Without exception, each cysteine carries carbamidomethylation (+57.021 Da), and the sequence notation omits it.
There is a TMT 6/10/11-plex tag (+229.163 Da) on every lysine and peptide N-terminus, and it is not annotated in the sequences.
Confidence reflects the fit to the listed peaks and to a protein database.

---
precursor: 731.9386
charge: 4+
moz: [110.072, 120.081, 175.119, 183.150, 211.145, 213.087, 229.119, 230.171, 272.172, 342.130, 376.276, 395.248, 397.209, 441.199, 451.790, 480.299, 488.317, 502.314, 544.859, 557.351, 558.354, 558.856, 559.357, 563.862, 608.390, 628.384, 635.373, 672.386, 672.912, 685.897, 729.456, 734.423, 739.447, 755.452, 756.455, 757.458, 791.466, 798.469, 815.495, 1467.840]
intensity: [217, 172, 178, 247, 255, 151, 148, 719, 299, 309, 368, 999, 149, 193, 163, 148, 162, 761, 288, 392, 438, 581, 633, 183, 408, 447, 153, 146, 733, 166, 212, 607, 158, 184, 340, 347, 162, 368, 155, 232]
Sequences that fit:
#1 SKN(deam)LTIVELPDEVIVPRGEK (confidence 0.99)
Modifications: deamidation on N3
Chemical formula: C123[13C]12H229N28[15N]3O39
Calculated monoisotopic mass: 2923.7203 Da
Mass error: +1.7 ppm
Intensity explained: 70%
Source protein: Cystinosin (Ctns, P57757)
Protein positions: 64-83
Protein's organism: Mus musculus
Observed mass: 2923.725 Da
Stretches of unproven order: S1-N3, V13-V15, P16-E19
Ions assigned: 395.248 [b3(2+)], 502.314 [b5(2+)], 672.912 [b8(2+)], 230.171 [intact tag], 559.357 [b6(2+)+i], 734.423 [y11(2+)], 558.856 [b6(2+)], 628.384 [y9(2+)], 608.390 [b7(2+)], 376.276 [y1], 798.469 [y5-NH3], 342.130 [int PDE], 211.145 [int LP], 183.150 [int LP-CO], 1467.840 [y11], 729.456 [b9(2+)], 441.199 [int PDEV], 563.862 [y8(2+)], 685.897 [y10(2+)], 451.790 [b4(2+)], 815.495 [y5], 213.087 [int PD], 229.119 [int N(deam)L]

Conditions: Taxon: Mus musculus. Conditions of this sample: strain: C57BL/6J; material: pancreatic islets.